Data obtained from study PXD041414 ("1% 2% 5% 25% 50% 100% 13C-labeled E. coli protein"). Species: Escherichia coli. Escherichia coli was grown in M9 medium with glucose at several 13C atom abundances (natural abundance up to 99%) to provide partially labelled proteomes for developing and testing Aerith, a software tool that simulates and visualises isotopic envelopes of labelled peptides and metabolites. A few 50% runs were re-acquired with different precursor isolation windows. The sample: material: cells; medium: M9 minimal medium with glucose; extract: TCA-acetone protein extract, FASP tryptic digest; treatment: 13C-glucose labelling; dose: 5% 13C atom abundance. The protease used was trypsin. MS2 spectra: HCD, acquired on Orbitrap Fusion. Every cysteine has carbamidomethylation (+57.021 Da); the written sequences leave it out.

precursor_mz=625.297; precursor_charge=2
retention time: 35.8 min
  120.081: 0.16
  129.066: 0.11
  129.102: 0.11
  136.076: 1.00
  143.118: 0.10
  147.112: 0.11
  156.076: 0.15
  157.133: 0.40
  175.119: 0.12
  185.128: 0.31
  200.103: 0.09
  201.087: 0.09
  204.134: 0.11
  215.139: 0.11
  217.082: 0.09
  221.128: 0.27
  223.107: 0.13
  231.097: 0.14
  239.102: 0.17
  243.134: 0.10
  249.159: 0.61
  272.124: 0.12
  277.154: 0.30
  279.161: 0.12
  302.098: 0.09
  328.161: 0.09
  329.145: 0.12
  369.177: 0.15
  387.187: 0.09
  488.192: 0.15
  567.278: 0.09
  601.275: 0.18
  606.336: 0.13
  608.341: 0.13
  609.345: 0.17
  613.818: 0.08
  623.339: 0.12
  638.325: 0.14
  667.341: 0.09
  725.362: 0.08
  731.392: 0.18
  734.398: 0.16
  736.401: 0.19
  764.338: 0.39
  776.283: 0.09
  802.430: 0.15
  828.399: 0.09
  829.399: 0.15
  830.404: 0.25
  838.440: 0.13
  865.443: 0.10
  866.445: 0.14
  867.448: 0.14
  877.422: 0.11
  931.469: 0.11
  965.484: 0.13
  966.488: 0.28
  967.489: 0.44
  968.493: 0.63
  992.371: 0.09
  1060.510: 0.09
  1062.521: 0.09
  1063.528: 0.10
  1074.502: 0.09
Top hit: VGDTLYLCTAH
Confidence: strong, 95%
Runners-up: -
PTMs: only the fixed ones; Theoretical neutral mass: 1248.5809 Da; Intensity explained: 21%; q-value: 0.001; Protein match: Quinoprotein glucose dehydrogenase (gcd, P15877); Residues: 223-233; Organism: Escherichia coli; Precursor neutral mass: 1248.579 Da
Peak assignments: a2 = 129.102; imm(Y) = 136.076; y1 = 156.076; b3 = 272.124; y3 = 328.161; internal GDTL = 387.187; y4 = 488.192; y5 = 601.275; y6 = 764.338; y7 = 877.422